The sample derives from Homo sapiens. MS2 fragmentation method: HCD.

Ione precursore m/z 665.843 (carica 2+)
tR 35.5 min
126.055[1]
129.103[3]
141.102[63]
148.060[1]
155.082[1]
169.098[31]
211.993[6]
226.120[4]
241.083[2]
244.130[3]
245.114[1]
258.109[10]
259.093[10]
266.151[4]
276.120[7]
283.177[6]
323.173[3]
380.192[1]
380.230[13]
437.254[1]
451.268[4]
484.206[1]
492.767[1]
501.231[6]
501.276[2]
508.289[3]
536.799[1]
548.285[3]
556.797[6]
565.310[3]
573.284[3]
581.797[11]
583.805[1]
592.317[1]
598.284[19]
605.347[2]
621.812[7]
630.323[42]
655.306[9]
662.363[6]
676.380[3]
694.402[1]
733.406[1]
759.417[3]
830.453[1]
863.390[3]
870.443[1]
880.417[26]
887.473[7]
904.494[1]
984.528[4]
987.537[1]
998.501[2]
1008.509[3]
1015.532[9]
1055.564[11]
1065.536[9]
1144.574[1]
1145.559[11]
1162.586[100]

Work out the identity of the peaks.
y1 at 148.060, y2 at 276.120, y4 at 501.231, y5 at 598.284, y6 at 655.306, y8 at 880.417, y9 at 1008.509, y10 at 1065.536, y11 at 1162.586, y11^2 at 581.797, y12^2 at 630.323, b2 at 169.098, b3 at 266.151, b4 at 323.173, b5 at 451.268, b7 at 676.380, b8 at 733.406, b9 at 830.453, b11 at 1055.564, b12^2 at 592.317, y2-H2O at 258.109, y2-NH3 at 259.093, y4-NH3 at 484.206, y8-NH3 at 863.390, y11-H2O at 1144.574, y11-NH3 at 1145.559, y11-NH3^2 at 573.284, y12-NH3^2 at 621.812, b12-NH3^2 at 583.805, a2 at 141.102, int(PG) at 155.082, int(PQ) at 226.120, int(PGK) at 283.177, int(PQGP) at 380.192, int(PPGK) at 380.230, int(PGKPQ) at 508.289, int(PGKPQG) at 565.310

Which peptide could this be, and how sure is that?
APPGKPQGPPQQE (almost certain)

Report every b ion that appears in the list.
b2, b3, b4, b5, b7, b8, b9, b11 and b12.

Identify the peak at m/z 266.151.
The peak at m/z 266.151 is assigned to b3, which represents the first 3 residues (APP), charge 1+.

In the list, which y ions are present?
y1, y2, y4, y5, y6, y8, y9, y10, y11 and y12.